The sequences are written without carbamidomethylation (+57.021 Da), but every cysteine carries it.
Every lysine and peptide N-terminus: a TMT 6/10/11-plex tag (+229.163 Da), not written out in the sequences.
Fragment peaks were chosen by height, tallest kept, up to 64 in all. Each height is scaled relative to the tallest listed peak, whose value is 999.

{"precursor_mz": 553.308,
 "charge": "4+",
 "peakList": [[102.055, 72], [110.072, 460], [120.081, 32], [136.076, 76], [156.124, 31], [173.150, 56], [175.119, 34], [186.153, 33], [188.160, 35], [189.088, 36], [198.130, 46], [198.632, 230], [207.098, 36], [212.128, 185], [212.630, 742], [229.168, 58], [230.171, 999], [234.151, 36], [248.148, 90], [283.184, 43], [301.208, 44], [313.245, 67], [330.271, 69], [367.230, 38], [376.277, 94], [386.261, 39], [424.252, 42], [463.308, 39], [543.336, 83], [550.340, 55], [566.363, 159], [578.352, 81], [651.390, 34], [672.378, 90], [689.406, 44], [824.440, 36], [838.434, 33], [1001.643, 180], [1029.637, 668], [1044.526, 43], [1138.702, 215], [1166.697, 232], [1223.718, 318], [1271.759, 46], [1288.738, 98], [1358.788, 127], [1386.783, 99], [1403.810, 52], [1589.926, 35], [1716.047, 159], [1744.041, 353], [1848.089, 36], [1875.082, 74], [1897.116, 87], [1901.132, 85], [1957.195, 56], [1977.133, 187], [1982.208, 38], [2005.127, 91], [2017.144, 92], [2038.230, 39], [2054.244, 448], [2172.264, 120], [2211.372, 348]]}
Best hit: AELEKHGYKMETS
Assignment confidence: 99%
Modifications: only the fixed ones; Calculated mass: 2209.2021 Da; Matched intensity: 51%; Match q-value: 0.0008; Taxon: Homo sapiens
Annotated peaks:
m/z 102.055: Imm-E
m/z 110.072: Imm-H
m/z 136.076: Imm-Y
m/z 189.088: y2-H2O
m/z 207.098: y2
m/z 230.171: intact tag
m/z 301.208: b1
m/z 543.336: b3
m/z 578.352: internal GYK
m/z 672.378: b4
m/z 824.440: y5
m/z 1001.643: a5
m/z 1029.637: b5
m/z 1044.526: y7
m/z 1138.702: a6
m/z 1166.697: b6
m/z 1223.718: b7
m/z 1358.788: a8
m/z 1386.783: b8
m/z 1716.047: a9
m/z 1744.041: b9
m/z 1875.082: b10

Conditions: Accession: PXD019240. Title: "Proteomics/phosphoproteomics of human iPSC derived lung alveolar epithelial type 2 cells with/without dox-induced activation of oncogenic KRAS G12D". The sample analysed here came from Homo sapiens. Sample details: strain: iPSC line with NKX2-1 GFP and SFTPC tdTomato reporters; material: iPSC-derived alveolar epithelial type 2 cells; genotype: doxycycline-inducible KRAS G12D in AAVS1; extract: whole proteome; tmt mix: doxycycline vs vehicle. Protease used: trypsin. Note that the instrument was Q Exactive HF-X. These are deconvoluted peaks, so an ion of higher charge, the precursor included, can appear at its 1+ m/z.